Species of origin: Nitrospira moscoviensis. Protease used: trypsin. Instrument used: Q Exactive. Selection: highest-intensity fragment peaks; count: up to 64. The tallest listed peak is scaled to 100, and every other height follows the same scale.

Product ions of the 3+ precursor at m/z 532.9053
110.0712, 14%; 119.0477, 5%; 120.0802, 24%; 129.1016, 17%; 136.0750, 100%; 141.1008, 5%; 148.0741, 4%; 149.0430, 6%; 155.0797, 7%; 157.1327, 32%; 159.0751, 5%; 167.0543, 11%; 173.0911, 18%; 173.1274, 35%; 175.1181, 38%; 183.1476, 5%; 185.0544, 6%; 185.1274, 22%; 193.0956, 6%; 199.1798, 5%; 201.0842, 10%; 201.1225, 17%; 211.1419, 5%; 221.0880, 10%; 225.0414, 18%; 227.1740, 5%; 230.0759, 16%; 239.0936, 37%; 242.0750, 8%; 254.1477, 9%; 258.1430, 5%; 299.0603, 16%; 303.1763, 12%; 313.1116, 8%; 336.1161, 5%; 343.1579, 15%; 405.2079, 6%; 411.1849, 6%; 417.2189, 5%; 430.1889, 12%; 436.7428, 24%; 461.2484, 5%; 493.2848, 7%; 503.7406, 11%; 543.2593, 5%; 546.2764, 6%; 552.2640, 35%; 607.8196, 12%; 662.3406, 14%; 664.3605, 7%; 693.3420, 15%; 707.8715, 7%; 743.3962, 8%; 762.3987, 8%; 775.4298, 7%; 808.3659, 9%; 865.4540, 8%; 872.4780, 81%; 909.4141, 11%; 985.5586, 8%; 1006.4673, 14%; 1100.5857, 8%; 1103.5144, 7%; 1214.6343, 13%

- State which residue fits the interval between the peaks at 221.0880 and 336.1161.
  The gap is 115.0281, which matches aspartate (D), residue mass 115.0269.

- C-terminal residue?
  R = arginine.

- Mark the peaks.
  175.1181: y1 +R, 546.2764: y4 +SFH, 693.3420: y5 +F, 808.3659: y6 +D, 909.4141: y7 +T, 1006.4673: y8 +P, 503.7406: y8^2, 1103.5144: y9 +P, 552.2640: y9^2, 221.0880: b2 +YG, 336.1161: b3 +D, 543.2593: y9-H2O^2, 193.0956: a2, 411.1849: internal PPTD, 110.0712: immonium H, 120.0802: immonium F, 136.0750: immonium Y

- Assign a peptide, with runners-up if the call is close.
  #1 YGDSAPPTDFSFHR: 99%
Probably mixed in: IASINDLPIKETER, charge 3, m/z 533.63; its peaks: 185.1274: b2, 405.2079: y3, 662.3406: y5, 775.4298: y6, 872.4780: y7, 985.5586: y8, 1100.5857: y9, 1214.6343: y10